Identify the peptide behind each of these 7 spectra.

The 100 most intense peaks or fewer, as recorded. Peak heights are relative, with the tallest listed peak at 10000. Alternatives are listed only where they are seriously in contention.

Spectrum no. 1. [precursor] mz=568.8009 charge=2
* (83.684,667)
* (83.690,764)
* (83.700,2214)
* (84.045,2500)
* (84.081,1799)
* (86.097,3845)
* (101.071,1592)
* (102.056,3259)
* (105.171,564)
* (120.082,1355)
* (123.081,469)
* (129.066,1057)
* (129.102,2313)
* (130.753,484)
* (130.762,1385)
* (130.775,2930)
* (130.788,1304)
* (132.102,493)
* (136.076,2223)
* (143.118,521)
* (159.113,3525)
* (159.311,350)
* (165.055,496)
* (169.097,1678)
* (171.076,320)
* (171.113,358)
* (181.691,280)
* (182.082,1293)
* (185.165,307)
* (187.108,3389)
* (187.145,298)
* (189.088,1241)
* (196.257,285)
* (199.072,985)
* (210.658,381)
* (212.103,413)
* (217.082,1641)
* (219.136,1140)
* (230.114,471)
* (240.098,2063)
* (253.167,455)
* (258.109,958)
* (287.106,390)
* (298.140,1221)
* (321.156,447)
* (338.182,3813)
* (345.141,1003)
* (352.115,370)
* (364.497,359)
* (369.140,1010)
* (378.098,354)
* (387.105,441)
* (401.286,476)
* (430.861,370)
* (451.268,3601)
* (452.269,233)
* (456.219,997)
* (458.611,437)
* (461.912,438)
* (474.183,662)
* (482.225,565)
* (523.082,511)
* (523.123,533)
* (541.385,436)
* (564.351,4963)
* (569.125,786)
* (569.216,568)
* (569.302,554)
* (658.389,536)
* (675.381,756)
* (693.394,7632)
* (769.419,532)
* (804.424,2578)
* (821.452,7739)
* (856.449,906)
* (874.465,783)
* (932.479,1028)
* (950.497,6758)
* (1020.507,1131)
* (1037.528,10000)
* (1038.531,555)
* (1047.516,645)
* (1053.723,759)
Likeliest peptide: VSEQELLRY
Assignment confidence: 0.99
Modifications: none | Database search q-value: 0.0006 | Organism: Homo sapiens | Measured neutral mass: 1135.587 Da
Peaks accounted for:
- 1037.528: y8
- 821.452: y6
- 693.394: y5
- 950.497: y7
- 564.351: y4
- 86.097: imm(L/I)
- 338.182: y2
- 451.268: y3
- 159.113: a2
- 187.108: b2
- 102.056: imm(E)
- 804.424: y6-17
- 84.045: imm(E-18)
- 136.076: imm(Y)
- 240.098: internal EQ-18
- 169.097: b2-18
- 217.082: internal SE
- 101.071: imm(Q)
- 182.082: y1
- 189.088: internal SE-28
- 298.140: b3-18
- 1020.507: y8-17
- 932.479: y7-18
- 345.141: internal SEQ
- 199.072: internal SE-18
- 258.109: internal EQ
- 675.381: y5-18
- 474.183: internal SEQE
- 1038.531: y8 isotope
- 230.114: internal EQ-28
- 321.156: y2-17
- 452.269: y3 isotope

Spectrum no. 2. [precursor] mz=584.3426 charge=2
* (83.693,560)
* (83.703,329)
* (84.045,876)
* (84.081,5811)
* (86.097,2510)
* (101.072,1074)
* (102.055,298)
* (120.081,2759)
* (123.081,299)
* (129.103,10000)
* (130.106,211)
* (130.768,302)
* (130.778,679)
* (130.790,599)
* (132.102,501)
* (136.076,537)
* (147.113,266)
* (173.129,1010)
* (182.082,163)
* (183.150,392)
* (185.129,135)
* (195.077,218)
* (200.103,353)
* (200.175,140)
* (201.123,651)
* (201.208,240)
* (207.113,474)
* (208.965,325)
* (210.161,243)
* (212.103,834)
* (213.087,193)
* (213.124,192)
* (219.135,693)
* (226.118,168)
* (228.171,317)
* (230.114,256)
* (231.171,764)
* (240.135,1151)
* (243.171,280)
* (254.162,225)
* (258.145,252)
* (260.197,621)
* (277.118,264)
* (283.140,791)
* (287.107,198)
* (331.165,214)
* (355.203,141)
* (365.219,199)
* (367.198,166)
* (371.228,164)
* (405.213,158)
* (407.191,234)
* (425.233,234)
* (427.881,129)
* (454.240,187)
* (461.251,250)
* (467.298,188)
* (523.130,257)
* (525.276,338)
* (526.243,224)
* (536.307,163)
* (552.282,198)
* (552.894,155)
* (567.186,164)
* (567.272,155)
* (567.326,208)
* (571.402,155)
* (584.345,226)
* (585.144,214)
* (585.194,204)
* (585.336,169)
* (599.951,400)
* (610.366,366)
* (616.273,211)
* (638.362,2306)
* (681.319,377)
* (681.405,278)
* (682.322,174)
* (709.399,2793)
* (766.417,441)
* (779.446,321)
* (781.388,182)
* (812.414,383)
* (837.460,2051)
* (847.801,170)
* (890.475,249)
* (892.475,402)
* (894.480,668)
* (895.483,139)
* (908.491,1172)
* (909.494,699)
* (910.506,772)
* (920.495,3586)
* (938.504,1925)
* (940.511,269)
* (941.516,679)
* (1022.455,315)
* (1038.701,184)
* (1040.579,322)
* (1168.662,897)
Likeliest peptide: KVKEFFEKL
Assignment confidence: 0.99
Modifications: none | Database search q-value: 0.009 | Organism: Homo sapiens | Measured neutral mass: 1166.671 Da
Peaks accounted for:
- 84.081: imm(K-17)
- 120.081: imm(F)
- 86.097: imm(L/I)
- 908.491: b7
- 84.045: imm(E-18)
- 909.494: b7 isotope
- 260.197: y2
- 132.102: y1
- 812.414: y6
- 779.446: b6
- 228.171: b2
- 102.055: imm(E)
- 243.171: y2-17
- 940.511: y7
- 890.475: b7-18
- 210.161: b2-18
- 584.345: parent^2
- 467.298: b4-18
- 371.228: y3-18
- 536.307: y4
- 200.175: a2

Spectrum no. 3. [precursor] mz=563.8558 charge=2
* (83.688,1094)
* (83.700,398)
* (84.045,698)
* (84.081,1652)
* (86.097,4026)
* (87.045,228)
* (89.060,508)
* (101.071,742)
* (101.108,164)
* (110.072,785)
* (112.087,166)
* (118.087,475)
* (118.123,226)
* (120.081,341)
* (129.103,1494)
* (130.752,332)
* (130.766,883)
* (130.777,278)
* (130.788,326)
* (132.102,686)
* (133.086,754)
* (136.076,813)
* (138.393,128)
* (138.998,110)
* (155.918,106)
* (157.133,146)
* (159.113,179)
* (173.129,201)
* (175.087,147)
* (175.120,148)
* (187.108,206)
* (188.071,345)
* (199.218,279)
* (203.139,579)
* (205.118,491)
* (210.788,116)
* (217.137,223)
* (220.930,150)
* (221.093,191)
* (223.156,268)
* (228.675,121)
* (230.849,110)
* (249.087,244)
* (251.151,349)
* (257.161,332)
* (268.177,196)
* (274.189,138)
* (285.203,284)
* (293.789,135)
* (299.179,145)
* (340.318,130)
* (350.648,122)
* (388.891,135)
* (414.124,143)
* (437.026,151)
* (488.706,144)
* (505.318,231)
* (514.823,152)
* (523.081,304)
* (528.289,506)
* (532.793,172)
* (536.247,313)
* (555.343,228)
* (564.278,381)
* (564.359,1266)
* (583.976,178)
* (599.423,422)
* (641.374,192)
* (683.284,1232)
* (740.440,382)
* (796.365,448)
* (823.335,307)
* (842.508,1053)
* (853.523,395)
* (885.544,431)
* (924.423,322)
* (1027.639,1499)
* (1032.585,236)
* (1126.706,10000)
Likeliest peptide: KRNELVIRV
Assignment confidence: 0.99
Modifications: none | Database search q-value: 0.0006 | Organism: Homo sapiens | Measured neutral mass: 1125.697 Da
Peaks accounted for:
- 1126.706: parent
- 86.097: imm(L/I)
- 84.081: imm(K-17)
- 842.508: y7
- 84.045: imm(E-18)
- 528.289: b4
- 118.087: y1
- 599.423: y5
- 853.523: b7
- 740.440: b6
- 257.161: y2-17
- 285.203: b2
- 505.318: b8^2
- 555.343: parent-17^2
- 268.177: b2-17
- 641.374: b5
- 112.087: imm(R-17)
- 101.108: a1
- 274.189: y2

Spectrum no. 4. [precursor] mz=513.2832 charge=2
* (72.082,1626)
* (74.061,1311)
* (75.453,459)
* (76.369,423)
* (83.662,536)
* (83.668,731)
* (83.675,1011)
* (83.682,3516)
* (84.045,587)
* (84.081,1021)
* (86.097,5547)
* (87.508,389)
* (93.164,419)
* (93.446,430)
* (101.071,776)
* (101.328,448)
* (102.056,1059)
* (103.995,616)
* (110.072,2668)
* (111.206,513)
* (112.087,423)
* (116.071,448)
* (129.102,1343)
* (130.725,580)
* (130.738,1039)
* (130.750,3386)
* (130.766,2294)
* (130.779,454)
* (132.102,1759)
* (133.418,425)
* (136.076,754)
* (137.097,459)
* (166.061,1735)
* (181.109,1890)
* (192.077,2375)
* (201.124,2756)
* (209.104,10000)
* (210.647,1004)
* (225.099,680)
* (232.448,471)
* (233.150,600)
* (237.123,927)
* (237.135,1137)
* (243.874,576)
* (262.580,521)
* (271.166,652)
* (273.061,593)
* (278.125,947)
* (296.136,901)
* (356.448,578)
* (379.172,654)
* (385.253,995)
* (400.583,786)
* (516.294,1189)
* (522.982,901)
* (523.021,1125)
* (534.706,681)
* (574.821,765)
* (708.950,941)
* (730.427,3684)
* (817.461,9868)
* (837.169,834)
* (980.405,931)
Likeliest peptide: AHSTIMPRL
Assignment confidence: 0.99
Modifications: none | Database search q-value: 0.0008 | Organism: Homo sapiens | Measured neutral mass: 1024.552 Da
Peaks accounted for:
- 209.104: b2
- 817.461: y7
- 86.097: imm(L/I)
- 730.427: y6
- 110.072: imm(H)
- 181.109: a2
- 132.102: y1
- 74.061: imm(T)
- 516.294: y4
- 385.253: y3
- 278.125: b3-18
- 296.136: b3
- 225.099: internal HS
- 379.172: b4-18
- 112.087: imm(R-17)

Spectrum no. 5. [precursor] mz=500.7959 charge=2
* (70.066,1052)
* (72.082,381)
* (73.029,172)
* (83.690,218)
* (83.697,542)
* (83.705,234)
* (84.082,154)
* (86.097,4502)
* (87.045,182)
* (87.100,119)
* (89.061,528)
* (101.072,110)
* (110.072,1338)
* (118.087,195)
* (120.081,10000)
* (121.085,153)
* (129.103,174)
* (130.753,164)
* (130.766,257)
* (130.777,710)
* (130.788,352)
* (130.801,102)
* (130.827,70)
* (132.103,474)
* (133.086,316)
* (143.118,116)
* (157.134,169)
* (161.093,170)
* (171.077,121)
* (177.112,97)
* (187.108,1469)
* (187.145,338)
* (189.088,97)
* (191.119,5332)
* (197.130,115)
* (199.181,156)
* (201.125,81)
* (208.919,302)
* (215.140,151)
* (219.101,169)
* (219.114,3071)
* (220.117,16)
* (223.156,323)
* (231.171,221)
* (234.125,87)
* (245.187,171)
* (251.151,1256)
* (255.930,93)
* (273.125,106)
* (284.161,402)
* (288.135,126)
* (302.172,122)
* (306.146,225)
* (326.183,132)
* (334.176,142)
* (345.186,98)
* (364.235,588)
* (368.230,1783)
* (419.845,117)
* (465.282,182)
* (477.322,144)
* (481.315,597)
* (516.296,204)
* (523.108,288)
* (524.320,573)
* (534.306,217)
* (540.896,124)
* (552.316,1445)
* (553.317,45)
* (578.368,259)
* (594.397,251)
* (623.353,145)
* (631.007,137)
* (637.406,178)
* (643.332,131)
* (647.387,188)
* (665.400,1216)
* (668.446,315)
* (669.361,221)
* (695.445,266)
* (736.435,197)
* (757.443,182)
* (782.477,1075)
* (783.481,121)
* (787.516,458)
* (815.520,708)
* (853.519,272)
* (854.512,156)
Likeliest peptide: FASTILHLV
Assignment confidence: 0.99
Modifications: none | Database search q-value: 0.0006 | Organism: Homo sapiens | Measured neutral mass: 999.577 Da
Peaks accounted for:
- 120.081: imm(F)
- 191.119: a2
- 86.097: imm(L/I)
- 219.114: b2
- 368.230: y3
- 110.072: imm(H)
- 251.151: internal LH
- 782.477: y7
- 481.315: y4
- 364.235: internal ILH
- 284.161: internal STI-18
- 72.082: imm(V)
- 187.145: internal TI-28
- 223.156: internal LH-28
- 853.519: y8
- 695.445: y6
- 594.397: y5
- 306.146: b3
- 231.171: y2
- 118.087: y1
- 465.282: internal TILH
- 161.093: internal ST-28
- 121.085: imm(F) isotope
- 215.140: internal TI
- 477.322: internal ILHL
- 288.135: b3-18
- 302.172: internal STI
- 171.077: internal ST-18
- 783.481: y7 isotope
- 87.100: imm(L/I) isotope
- 197.130: internal TI-18
- 189.088: internal ST
- 220.117: b2 isotope

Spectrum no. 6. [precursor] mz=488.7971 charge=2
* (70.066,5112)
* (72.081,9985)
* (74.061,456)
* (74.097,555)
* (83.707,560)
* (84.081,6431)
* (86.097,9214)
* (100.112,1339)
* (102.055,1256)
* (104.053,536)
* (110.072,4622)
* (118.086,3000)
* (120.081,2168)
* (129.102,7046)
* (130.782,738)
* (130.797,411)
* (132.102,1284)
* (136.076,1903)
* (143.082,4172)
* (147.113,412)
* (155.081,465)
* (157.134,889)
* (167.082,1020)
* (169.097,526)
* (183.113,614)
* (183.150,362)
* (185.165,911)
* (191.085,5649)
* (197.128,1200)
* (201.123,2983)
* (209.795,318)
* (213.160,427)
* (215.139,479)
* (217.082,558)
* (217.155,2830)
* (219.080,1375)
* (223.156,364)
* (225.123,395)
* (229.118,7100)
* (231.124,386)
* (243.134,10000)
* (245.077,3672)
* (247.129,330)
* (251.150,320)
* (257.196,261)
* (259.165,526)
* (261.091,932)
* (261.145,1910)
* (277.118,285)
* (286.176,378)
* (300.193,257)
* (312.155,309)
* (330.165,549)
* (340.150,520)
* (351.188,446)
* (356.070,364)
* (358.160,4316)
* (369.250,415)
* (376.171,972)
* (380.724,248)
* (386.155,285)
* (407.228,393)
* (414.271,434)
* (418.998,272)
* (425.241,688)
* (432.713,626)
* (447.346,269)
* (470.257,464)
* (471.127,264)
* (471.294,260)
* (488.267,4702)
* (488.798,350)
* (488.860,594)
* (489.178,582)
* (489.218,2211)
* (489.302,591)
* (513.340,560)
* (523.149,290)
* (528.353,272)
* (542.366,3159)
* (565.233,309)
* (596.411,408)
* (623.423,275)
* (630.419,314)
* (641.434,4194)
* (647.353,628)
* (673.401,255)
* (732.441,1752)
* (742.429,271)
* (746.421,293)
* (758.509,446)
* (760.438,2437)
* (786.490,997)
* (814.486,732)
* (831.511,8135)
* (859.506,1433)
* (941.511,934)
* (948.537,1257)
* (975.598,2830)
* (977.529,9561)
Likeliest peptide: SMKKTALVV
Assignment confidence: 0.99
Modifications: none | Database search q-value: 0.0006 | Organism: Homo sapiens | Measured neutral mass: 975.580 Da
Peaks accounted for:
- 72.081: imm(V)
- 86.097: imm(L/I)
- 831.511: a8
- 84.081: imm(K-17)
- 191.085: a2
- 118.086: y1
- 217.155: y2
- 760.438: b7
- 732.441: a7
- 859.506: b8
- 219.080: b2
- 647.353: b6
- 104.053: imm(M)
- 74.061: imm(T)
- 758.509: y7
- 414.271: internal KTAL
- 286.176: internal TAL
- 488.798: parent^2
- 630.419: y6
- 742.429: b7-18
- 380.724: b7^2

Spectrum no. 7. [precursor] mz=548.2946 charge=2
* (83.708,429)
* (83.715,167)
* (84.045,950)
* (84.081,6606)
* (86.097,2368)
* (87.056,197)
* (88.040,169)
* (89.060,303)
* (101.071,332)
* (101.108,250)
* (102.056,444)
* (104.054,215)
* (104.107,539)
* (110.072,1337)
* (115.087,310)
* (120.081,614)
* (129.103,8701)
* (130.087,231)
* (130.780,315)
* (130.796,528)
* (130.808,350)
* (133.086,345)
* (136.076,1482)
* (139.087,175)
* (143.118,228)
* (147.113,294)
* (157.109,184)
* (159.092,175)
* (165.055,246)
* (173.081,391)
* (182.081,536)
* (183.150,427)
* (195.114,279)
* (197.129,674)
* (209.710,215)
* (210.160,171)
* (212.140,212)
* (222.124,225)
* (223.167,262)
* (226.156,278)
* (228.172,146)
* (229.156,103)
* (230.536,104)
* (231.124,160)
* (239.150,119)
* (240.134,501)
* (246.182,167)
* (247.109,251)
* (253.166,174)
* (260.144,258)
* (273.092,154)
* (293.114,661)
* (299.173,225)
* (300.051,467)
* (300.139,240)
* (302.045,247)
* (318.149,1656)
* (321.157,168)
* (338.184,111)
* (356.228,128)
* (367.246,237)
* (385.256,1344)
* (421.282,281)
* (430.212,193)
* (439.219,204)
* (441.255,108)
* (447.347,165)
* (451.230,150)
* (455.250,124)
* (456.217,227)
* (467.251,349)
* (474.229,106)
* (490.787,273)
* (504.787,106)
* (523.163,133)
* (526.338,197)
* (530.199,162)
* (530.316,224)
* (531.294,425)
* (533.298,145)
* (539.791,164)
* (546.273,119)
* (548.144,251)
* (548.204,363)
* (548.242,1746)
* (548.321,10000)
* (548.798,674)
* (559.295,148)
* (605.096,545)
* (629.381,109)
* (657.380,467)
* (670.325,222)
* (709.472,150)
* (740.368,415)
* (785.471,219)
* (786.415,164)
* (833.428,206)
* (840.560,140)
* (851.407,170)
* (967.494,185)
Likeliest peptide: KVQGLMKEY
Assignment confidence: 0.99
Modifications: none | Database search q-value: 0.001 | Organism: Homo sapiens | Measured neutral mass: 1094.575 Da
Peaks accounted for:
- 84.081: imm(K-17)
- 86.097: imm(L/I)
- 136.076: imm(Y)
- 84.045: imm(E-18)
- 293.114: y2-18
- 182.081: y1
- 657.380: b6
- 102.056: imm(E)
- 740.368: y6
- 101.071: imm(Q)
- 101.108: a1
- 785.471: b7
- 104.054: imm(M)
- 439.219: y3
- 526.338: b5
- 967.494: y8
- 210.160: b2-18
- 851.407: y7-17
- 539.791: parent-17^2
- 228.172: b2
- 356.228: b3
- 629.381: a6

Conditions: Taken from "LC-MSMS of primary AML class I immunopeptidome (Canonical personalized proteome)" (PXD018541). This one is from Homo sapiens. Digestion protocol: none (no protease). Instrument used: Q Exactive HF.